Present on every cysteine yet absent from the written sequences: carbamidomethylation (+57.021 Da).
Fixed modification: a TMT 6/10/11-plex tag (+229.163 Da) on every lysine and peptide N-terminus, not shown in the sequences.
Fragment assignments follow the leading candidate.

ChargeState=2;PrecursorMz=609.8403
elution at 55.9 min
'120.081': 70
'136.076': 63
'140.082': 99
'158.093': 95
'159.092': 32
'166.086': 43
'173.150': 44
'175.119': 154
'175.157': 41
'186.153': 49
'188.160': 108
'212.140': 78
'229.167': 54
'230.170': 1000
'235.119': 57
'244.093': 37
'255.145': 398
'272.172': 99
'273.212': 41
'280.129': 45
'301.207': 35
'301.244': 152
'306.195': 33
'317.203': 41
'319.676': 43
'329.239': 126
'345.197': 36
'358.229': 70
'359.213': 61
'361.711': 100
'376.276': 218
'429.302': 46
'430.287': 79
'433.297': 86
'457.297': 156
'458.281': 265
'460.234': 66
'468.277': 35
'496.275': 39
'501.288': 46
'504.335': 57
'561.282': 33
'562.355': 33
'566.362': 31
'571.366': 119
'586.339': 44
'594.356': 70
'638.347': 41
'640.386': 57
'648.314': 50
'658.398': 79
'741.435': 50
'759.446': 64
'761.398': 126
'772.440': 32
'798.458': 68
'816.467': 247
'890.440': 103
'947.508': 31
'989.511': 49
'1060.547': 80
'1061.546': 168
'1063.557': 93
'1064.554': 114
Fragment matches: tag ion 230.170, y2-NH3+ 255.145, b2+ 458.281, b6+ 816.467, y1+ 175.119, a1+ 301.244, b1+ 329.239, y7+ 761.398, b3+ 571.366, y8+ 890.440, y2+ 272.172, y1-NH3+ 158.093, a2+ 430.287, b4+ 658.398, b6-H2O+ 798.458, y4+ 460.234, b5+ 759.446, b4-H2O+ 640.386, y6+ 648.314, b5-H2O+ 741.435, y5+ 561.282, b7+ 947.508
Possible sequences: {"VELSTGMPR": "almost certain, 99%"}
Modifications: only the fixed ones | Formula: C49[13C]4H92N13[15N]O16S | Bonds covered: 8 of 8 | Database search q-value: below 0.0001 | Source protein: Serine/arginine-rich splicing factor 7 (Srsf7, Q8BL97) | Residues: 108-116 | Species: Mus musculus | Residues the ladder does not order: none

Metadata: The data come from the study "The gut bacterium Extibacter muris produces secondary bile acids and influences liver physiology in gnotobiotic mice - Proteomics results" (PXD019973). Sampled organism(s): Mus musculus. Conditions of this sample: material: liver. Proteolysis: trypsin. The spectra were recorded on Q Exactive HF.